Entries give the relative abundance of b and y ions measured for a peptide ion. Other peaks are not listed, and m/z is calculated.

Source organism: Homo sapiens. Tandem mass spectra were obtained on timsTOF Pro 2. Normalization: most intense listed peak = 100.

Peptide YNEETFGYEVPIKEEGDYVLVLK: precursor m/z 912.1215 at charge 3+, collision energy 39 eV
260.197 27 y2+
278.114 47 b2+
359.265 27 y3+
407.156 100 b3+
472.349 28 y4+
536.199 57 b4+
571.418 29 y5+
637.246 21 b5+
646.858 52 y11++
703.401 27 y12++
734.481 20 y6+
751.927 68 y13++
784.315 23 b6+
801.461 36 y14++
841.336 4 b7+
849.508 19 y7+
850.396 26 b14++
865.982 31 y15++
906.529 31 y8+
947.514 22 y16++
976.025 41 y17++
1000.942 26 b17++
1004.400 17 b8+
1049.559 71 y18++
1082.473 37 b18++
1100.083 56 y19++
1133.442 8 b9+
1164.604 33 y20++
1164.615 8 y10+
1188.550 36 b20++
1229.125 28 y21++
1232.511 19 b10+
1286.147 34 y22++
1292.710 24 y11+

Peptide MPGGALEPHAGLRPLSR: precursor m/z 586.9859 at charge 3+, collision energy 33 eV
414.181 57 b5+
472.288 42 y4+
527.265 33 b6+
552.325 100 y10++
616.847 97 y11++
644.335 53 b13++
673.389 90 y12++
708.907 41 y13++
737.418 61 y14++
765.929 96 y15++
814.455 49 y16++
869.532 46 y8+
1103.643 24 y10+

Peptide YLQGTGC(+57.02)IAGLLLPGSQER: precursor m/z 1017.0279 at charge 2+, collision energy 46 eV
304.162 38 y2+
405.213 28 b3+
519.252 38 y4+
563.282 20 b5+
576.274 28 y5+
620.304 29 b6+
673.326 100 y6+
780.335 19 b7+
786.410 38 y7+
893.419 42 b8+
899.495 56 y8+
964.456 24 b9+
1012.579 24 y9+
1021.477 33 b10+
1069.600 19 y10+
1134.561 26 b11+
1140.637 34 y11+
1247.645 36 b12+
1253.721 24 y12+
1360.729 25 b13+
1413.752 12 y13+
1470.773 36 y14+

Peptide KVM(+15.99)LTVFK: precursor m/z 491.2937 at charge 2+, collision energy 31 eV
294.181 24 y2+
375.206 32 b3+
488.290 26 b4+
494.297 49 y4+
589.338 38 b5+
688.406 100 b6+
835.475 45 b7+
853.485 21 y7+

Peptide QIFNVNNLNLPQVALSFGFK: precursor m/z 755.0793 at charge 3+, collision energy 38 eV
294.181 31 y2+
351.203 51 y3+
389.218 12 b3+
498.271 12 y4+
503.261 15 b4+
547.306 100 y10++
585.303 51 y5+
602.330 30 b5+
603.848 18 y11++
698.387 19 y6+
716.373 14 b6+
769.424 63 y7+
830.416 38 b7+
868.493 45 y8+
943.500 27 b8+
996.551 13 y9+
1011.544 12 y18++
1057.542 39 b9+
1093.604 98 y10+
1170.627 10 b10+
1206.688 12 y11+
1320.731 9 y12+
1395.738 14 b12+

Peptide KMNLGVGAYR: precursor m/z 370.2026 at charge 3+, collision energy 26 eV
260.143 73 b2+
338.182 47 y2+
374.186 26 b3+
409.219 41 y3+
466.241 100 y4+
487.270 33 b4+
544.291 30 b5+
565.309 45 y5+
622.331 21 y6+

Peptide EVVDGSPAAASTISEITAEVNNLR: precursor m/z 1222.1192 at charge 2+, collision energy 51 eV
587.267 89 b6+
615.357 55 y5+
684.320 92 b7+
744.400 100 y6+
755.357 92 b8+
826.394 57 b9+
897.431 70 b10+
916.485 64 y8+
1198.595 76 b13+
1245.643 49 y11+
1358.727 64 y12+
1459.775 93 y13+

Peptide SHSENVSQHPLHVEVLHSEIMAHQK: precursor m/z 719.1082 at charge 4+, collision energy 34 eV
614.308 31 y5+
677.318 100 b12++
869.375 44 b8+
934.496 76 y16++
1006.434 42 b9+